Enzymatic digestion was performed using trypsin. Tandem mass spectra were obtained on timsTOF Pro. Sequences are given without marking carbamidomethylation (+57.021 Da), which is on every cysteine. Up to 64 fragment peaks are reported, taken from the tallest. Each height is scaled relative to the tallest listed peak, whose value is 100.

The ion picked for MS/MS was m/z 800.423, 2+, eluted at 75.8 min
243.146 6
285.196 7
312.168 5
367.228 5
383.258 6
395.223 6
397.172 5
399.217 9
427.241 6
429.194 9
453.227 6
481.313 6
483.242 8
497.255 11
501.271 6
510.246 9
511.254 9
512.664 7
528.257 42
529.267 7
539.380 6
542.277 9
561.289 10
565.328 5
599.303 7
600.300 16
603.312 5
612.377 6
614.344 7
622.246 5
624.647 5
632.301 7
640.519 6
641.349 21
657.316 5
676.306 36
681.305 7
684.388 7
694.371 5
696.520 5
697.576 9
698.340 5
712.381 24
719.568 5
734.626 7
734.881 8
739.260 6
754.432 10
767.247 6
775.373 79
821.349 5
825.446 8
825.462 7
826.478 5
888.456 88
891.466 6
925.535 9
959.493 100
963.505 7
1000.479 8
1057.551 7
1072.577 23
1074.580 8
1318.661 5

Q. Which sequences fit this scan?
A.
- GLIDELALVDLDEGK, probability 99%

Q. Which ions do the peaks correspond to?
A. 959.493 [y9], 888.456 [y8], 775.373 [y7], 528.257 [b5], 676.306 [y6], 712.381 [b7], 1072.577 [y10], 641.349 [b6], 399.217 [b4], 429.194 [int DELA], 510.246 [b5-H2O], 684.388 [a7], 825.462 [b8], 694.371 [b7-H2O]

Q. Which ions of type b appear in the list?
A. b4, b5, b6, b7 and b8.

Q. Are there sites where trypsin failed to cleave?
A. Missed cleavages: none.